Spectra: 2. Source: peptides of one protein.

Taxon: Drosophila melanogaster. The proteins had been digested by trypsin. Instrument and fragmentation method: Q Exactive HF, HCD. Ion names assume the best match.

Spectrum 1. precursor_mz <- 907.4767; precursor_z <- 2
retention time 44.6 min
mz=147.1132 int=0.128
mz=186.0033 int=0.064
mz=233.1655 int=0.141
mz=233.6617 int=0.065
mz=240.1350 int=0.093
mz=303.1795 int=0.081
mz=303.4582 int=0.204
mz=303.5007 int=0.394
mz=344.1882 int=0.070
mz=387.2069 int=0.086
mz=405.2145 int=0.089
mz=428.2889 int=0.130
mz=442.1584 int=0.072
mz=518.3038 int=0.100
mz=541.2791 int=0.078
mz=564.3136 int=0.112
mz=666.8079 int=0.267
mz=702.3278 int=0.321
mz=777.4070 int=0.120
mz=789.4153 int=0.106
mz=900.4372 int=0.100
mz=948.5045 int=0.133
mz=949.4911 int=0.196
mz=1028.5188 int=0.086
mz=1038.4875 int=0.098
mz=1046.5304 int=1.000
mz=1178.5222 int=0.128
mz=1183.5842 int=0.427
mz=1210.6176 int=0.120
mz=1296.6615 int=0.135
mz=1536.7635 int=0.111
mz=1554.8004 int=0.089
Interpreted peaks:
1046.5304	y10
1183.5842	y11
233.1655	a2
1296.6615	y12
147.1132	y1
777.4070	y15++
1210.6176	b11
1536.7635	b15-H2O
789.4153	y8
900.4372	y9-NH3
518.3038	b5
405.2145	b4
1028.5188	y10-H2O
387.2069	b4-H2O
Top hit: FIGSLLHEQGQGADTIK (99%)

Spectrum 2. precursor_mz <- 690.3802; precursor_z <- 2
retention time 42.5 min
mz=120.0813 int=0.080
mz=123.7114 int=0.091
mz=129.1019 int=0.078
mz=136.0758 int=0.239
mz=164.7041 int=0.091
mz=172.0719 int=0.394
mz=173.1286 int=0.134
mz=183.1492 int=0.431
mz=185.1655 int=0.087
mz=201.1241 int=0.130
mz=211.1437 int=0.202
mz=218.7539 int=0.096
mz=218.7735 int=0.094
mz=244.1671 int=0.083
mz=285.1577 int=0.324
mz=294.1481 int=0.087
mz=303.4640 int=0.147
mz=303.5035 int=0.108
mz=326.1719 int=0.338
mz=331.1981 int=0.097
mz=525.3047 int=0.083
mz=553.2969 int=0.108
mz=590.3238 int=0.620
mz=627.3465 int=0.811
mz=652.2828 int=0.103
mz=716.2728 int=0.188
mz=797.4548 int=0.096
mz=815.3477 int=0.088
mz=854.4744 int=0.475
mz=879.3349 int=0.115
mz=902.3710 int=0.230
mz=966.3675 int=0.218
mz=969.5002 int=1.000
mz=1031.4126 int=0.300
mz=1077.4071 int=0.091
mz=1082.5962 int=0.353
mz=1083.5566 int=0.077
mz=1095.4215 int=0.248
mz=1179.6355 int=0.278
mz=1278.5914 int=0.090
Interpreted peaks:
969.5002	y11
627.3465	y7
590.3238	y13++
854.4744	y10
183.1492	internal-PL-CO
1082.5962	y12
326.1719	internal-PLD
1179.6355	y13
211.1437	internal-PL
173.1286	a2
201.1241	b2
553.2969	internal-PLDGGL
331.1981	y3
797.4548	y9
244.1671	y2
129.1019	y1-H2O
Top hit: VTPLDGGLPAGASPK (99%)

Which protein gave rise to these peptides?
Elongator complex protein 5 (Elp5, Q24050).

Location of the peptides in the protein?
FIGSLLHEQGQGADTIK (28-44), VTPLDGGLPAGASPK (180-194).

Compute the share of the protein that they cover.
The protein has 262 residues and they cover 32 of them (12%).